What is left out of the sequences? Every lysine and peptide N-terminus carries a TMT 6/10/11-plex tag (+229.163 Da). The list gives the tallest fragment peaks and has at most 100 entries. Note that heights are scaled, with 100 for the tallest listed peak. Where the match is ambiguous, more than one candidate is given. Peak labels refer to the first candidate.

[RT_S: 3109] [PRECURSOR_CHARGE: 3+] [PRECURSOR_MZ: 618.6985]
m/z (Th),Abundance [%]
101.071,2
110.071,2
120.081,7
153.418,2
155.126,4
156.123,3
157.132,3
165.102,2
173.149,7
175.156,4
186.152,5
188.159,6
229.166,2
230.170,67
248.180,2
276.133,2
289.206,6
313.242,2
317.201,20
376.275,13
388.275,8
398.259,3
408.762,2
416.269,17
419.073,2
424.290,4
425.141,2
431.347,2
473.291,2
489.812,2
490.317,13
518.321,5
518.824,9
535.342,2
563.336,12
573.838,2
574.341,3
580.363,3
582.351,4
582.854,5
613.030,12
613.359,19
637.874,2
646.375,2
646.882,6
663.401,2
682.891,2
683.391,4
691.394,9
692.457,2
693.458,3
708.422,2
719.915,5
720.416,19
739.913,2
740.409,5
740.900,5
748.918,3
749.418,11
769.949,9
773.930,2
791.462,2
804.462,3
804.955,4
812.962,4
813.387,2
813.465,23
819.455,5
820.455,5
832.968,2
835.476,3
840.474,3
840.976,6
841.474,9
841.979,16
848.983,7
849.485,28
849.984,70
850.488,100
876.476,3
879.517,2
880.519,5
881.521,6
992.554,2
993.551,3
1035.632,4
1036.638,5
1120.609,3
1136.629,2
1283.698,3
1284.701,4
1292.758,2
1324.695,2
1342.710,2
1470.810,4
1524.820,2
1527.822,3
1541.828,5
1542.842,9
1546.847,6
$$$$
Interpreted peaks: 376.275 = y1; 490.317 = y2; 424.290 = y3 2+; 489.812 = y4 2+; 1035.632 = y5; 518.321 = y5 2+; 582.351 = y6 2+; 646.375 = y7 2+; 719.915 = y8 2+; 317.201 = b1; 416.269 = b2; 563.336 = b3; 691.394 = b4; 819.455 = b5; 876.476 = b6; 682.891 = b8 2+; 739.913 = b9 2+; 473.291 = y2-NH3; 573.838 = y6-NH3 2+; 398.259 = b2-H2O; 289.206 = a1; 388.275 = a2; 535.342 = a3; 663.401 = a4; 791.462 = a5; 613.030 = prec-NH3 3+; 101.071 = Q immonium; 120.081 = F immonium; 230.170 = tag ion; 613.359 = prec-NH3 3+ 13C; 1036.638 = y5 13C
Proposed peptide: SVFQQGMKNK
Est. probability: 0.99
Modified residues: only the fixed ones
Chemical formula: C74[13C]12H143N18[15N]3O21S
Calculated monoisotopic mass: 1853.0802 Da
Intensity explained: 34%
Backbone bonds with an ion: 9 of 9
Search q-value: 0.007
Termini: one end was not made by the enzyme

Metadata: Sample organism: Homo sapiens. Proteins were cut into peptides with trypsin. Instrument used: Orbitrap Exploris 480. Fragmentation used: HCD.